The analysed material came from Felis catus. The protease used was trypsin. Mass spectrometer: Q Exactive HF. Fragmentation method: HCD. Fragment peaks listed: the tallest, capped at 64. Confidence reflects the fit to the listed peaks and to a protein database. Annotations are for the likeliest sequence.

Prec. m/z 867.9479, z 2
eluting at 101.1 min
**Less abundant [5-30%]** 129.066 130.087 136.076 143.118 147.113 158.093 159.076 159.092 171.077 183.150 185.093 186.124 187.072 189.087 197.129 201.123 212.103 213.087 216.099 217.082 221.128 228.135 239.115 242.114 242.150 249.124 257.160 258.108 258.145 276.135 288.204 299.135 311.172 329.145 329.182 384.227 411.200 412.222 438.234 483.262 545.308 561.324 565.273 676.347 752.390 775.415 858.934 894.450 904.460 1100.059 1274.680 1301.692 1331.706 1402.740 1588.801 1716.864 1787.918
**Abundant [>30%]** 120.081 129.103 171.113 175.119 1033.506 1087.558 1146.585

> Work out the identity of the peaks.
y1 +R (175.119) | y2 +L (288.204) | y4 +LC(+57.02) (561.324) | y5 +D (676.347) | y9 (1087.558) | y11 +TL (1301.692) | b2 +AS (159.076) | y1-NH3 (158.093) | internal PNIS (412.222) | F immonium (120.081)

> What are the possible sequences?
ASFQTLPNISDLC(+57.02)LR [almost certain, 99%]